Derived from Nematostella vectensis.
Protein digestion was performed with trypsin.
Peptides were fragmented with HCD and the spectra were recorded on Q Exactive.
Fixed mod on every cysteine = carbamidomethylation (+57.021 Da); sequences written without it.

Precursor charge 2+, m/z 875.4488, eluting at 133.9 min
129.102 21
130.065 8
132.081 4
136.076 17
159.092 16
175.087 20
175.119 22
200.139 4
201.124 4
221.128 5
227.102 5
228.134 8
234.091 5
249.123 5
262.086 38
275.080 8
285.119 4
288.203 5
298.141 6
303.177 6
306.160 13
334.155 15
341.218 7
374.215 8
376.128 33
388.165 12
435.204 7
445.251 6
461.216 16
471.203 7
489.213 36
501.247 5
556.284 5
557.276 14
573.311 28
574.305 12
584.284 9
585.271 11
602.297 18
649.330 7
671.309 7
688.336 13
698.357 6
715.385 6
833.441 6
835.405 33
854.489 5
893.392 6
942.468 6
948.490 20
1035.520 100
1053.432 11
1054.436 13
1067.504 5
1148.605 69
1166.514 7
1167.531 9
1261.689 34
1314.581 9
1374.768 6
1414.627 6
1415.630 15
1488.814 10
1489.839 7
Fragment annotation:
m/z 175.119: y1 +R
m/z 303.177: y2 +Q
m/z 374.215: y3 +A
m/z 445.251: y4 +A
m/z 573.311: y5 +Q
m/z 688.336: y6 +D
m/z 835.405: y7 +F
m/z 948.490: y8 +L
m/z 1035.520: y9 +S
m/z 1148.605: y10 +I
m/z 1261.689: y11 +L
m/z 1374.768: y12 +L
m/z 1488.814: y13 +N
m/z 262.086: b2 +TC
m/z 376.128: b3 +N
m/z 489.213: b4 +L
m/z 602.297: b5 +L
m/z 715.385: b6 +I
m/z 556.284: y5-NH3
m/z 671.309: y6-NH3
m/z 471.203: b4-H2O
m/z 584.284: b5-H2O
m/z 585.271: b5-NH3
m/z 698.357: b6-NH3
m/z 234.091: a2
m/z 461.216: a4
m/z 574.305: a5
m/z 200.139: internal NL-CO
m/z 201.124: internal IS
m/z 228.134: internal NL
m/z 275.080: internal CN
m/z 341.218: internal NLL
m/z 388.165: internal CNL
m/z 501.247: internal CNLL
Candidate: TCNLLISLFDQAAQR
ID confidence: 99%
Mods: only the fixed ones
Elemental formula: C75H124N22O24S
Calculated mass: 1748.8880 Da
Error: -2.8 ppm
Backbone bonds with an ion: 13 of 14
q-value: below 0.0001
Protein: Importin N-terminal domain-containing protein (NEMVEDRAFT_v1g30364, A7RIM5)
Location: 450-464
Protein's organism: Nematostella vectensis
Precursor neutral mass: 1748.883 Da
Order not shown by the fragments: T1-C2